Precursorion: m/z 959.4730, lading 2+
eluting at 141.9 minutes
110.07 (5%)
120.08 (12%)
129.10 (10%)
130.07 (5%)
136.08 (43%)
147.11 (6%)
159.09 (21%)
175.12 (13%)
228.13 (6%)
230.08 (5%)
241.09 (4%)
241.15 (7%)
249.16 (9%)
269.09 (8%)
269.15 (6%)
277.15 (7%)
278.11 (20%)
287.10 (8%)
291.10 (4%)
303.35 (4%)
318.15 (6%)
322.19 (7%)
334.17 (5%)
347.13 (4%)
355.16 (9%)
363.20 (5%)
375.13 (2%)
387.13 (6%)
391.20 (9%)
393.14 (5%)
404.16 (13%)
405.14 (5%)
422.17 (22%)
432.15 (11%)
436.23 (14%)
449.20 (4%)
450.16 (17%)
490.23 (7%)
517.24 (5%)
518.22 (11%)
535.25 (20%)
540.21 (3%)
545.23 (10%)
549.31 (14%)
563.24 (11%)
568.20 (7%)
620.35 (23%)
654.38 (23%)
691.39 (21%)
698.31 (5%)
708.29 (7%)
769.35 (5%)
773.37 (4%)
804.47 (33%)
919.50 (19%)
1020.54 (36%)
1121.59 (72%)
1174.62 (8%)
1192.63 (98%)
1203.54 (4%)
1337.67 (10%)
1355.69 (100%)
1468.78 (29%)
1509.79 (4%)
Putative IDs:
#1 GDGGYLYATTDLAALNFR: confident
Modified residues: none
Molecular formula: C86H128N22O28
Theoretical neutral mass: 1916.9268 Da
Mass error: +2.4 ppm
Share of listed intensity explained: 78%
Bond coverage: 15 of 17
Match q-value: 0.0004
Neutral mass: 1916.931 Da
Stretches of unproven order: G1-G3
Explained peaks: 120.08 [imm(F)] | 136.08 [imm(Y)] | 175.12 [y1+] | 228.13 [internal-LN] | 230.08 [b3+] | 249.16 [internal-YL-CO] | 269.09 [b4-H2O+] | 277.15 [internal-YL] | 278.11 [internal-GGY] | 287.10 [b4+] | 322.19 [y2+] | 334.17 [internal-GYL] | 391.20 [internal-GGYL] | 393.14 [internal-DGGY] | 422.17 [a5+] | 432.15 [b5-H2O+] | 436.23 [y3+] | 450.16 [b5+] | 535.25 [a6+] | 545.23 [b6-H2O+] | 549.31 [y4+] | 563.24 [b6+] | 620.35 [y5+] | 691.39 [y6+] | 708.29 [b7-H2O+] | 804.47 [y7+] | 919.50 [y8+] | 1020.54 [y9+] | 1121.59 [y10+] | 1174.62 [y11-H2O+] | 1192.63 [y11+] | 1337.67 [y12-H2O+] | 1355.69 [y12+] | 1468.78 [y13+]

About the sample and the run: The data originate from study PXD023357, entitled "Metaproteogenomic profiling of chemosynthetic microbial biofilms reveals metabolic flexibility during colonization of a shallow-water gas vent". Conditions of this sample: organism: microbial mat metagenome (Epsilon- and Gammaproteobacteria); material: filamentous microbial biofilm; setting: shallow-water marine gas vent, about 3 m depth; extract: total protein, Laemmli buffer and urea, in-gel trypsin digest; method: label-free nanoLC-MS/MS, C18, Q Exactive HF, data-dependent acquisition. Proteolysis: trypsin.